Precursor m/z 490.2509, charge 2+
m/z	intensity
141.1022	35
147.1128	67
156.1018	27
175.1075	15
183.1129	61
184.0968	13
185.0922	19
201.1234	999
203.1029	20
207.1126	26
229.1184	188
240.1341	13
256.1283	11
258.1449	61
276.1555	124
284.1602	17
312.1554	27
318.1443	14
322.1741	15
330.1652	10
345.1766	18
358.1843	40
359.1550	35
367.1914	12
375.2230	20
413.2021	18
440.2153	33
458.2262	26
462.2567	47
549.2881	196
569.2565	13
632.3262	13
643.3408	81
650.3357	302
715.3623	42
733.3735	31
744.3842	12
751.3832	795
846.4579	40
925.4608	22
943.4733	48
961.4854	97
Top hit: DLTTSSVEK (confident)
Modified residues: none
Calculated monoisotopic mass: 978.4870 Da
Precursor mass error: +0.3 ppm
Backbone bonds with an ion: 7 of 8
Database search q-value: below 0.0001
Protein match: Microtubule-associated protein 1B (Map1b, P14873)
Protein positions: 1846-1854
Taxon: Mus musculus
Neutral mass: 978.487 Da
Order not shown by the fragments: D1-L2
Annotated peaks:
y1 147.1128
y2 276.1555
y3 375.2230
y4 462.2567
y5 549.2881
y6 650.3357
y7 751.3832
b2 229.1184
b3 330.1652
y2-H2O 258.1449
y6-H2O 632.3262
y7-H2O 733.3735
y7-H2O++ 367.1914
y8-H2O 846.4579
b3-H2O 312.1554
b4-H2O 413.2021
a2 201.1234
TT-CO internal 175.1075
TT-H2O internal 185.0922
TT internal 203.1029

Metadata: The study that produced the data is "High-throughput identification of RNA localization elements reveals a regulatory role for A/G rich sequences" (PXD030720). The sample originates from Mus musculus. The study identifies RNA sequence elements in mouse 3′ UTRs that direct transcripts to neurites, using a massively parallel reporter assay in neuronal cell lines. Proteins binding the identified localization elements were found by pull-down with desthiobiotinylated RNA probes from lysates of differentiated CAD or N2a cells, followed by LC-MS/MS. Sample conditions: material: RNA pull-down eluate from differentiated neuronal cell lysate; extract: desthiobiotinylated RNA affinity purification. The protein sample was treated with trypsin for digestion. Data were collected on Q Exactive HF. Charge deconvolution was applied to those fragments whose charge was readable.